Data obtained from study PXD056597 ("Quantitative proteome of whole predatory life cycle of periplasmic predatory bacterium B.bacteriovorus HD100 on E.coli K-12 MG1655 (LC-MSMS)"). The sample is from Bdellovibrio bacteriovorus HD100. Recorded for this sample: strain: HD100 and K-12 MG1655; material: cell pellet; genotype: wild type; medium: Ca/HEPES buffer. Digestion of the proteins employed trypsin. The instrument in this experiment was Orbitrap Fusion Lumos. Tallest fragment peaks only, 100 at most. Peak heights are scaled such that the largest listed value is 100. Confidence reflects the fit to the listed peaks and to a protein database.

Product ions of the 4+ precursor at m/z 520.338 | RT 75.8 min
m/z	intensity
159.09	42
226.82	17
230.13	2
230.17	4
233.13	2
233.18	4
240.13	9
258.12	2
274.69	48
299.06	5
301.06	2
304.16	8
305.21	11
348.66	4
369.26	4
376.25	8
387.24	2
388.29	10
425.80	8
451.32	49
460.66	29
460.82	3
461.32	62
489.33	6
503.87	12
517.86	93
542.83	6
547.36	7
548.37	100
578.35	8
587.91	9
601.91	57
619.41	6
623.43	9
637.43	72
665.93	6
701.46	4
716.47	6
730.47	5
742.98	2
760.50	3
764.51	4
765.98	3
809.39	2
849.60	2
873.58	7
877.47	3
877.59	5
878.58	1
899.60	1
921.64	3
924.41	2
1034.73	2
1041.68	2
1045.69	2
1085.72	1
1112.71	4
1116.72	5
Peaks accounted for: 159.09 imm W; 230.13 internal AW-CO; 240.13 internal PAA; 258.12 internal AW; 274.69 y2++; 305.21 tag ion; 376.25 b1; 451.32 y1; 461.32 b3++; 489.33 b2; 517.86 b4++; 548.37 y2; 601.91 b6++; 619.41 y3; 637.43 b7++; 730.47 b8++; 765.98 b9++; 921.64 b3; 1034.73 b4
Call: [TMTpro]-AIK[TMTpro]IPAAWAPK[TMTpro], 0.99
Chemical formula: C81[13C]21H167N17[15N]6O21
Theoretical neutral mass: 2077.3234 Da
Matched intensity: 73%
Bond coverage: 9 of 10
Source protein: Putative DNA-binding protein HU-beta (Bd3382, Q6MI01)
Residues: 68-78
Protein's organism: Bdellovibrio bacteriovorus
Measured neutral mass: 2077.323 Da
Residues the ladder does not order: P5-A6